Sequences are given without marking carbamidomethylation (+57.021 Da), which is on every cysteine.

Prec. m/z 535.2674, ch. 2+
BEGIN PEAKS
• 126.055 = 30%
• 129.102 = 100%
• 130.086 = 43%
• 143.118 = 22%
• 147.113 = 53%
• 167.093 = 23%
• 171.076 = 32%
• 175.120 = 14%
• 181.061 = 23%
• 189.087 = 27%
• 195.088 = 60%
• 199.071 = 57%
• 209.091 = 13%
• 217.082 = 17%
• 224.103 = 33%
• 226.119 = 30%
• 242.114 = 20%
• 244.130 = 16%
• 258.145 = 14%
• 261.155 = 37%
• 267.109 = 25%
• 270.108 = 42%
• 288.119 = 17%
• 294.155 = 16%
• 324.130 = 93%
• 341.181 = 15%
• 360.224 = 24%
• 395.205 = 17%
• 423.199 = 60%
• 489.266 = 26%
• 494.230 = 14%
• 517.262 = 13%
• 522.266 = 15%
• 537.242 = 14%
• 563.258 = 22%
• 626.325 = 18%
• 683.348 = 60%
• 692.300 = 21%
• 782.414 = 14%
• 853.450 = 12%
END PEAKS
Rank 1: ESAVGHEVNK (0.99)
Elemental formula: C44H72N14O17
Calculated monoisotopic mass: 1068.5200 Da
Matched intensity: 75%
Backbone bonds with an ion: 8 of 9
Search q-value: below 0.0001
Protein match: Signal recognition particle protein (ffh, B4EUW3)
Residues: 57-66
Order not fixed by the main ion series: E1-S2
Peak labels:
147.113,y(1)
261.155,y(2)
360.224,y(3)
489.266,y(4)
626.325,y(5)
683.348,y(6)
782.414,y(7)
853.450,y(8)
217.082,b(2)
288.119,b(3)
129.102,y(1)-H2O
130.086,y(1)-NH3
244.130,y(2)-NH3
199.071,b(2)-H2O
270.108,b(3)-H2O
563.258,b(6)-H2O
692.300,b(7)-H2O
189.087,a(2)
167.093,GH-CO internal
195.088,GH internal
258.145,SAV internal
267.109,HE internal
294.155,VGH internal
324.130,GHE internal
423.199,VGHE internal

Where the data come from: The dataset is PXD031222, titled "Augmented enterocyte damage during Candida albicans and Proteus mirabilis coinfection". Species in the dataset: Candida albicans and Proteus mirabilis HI4320. Experimental condition: strain: HI4320; medium: KBM cell culture medium; treatment: none (unconditioned medium); time: 5 h. The enzyme used for digestion was trypsin. Data acquired on Q Exactive HF.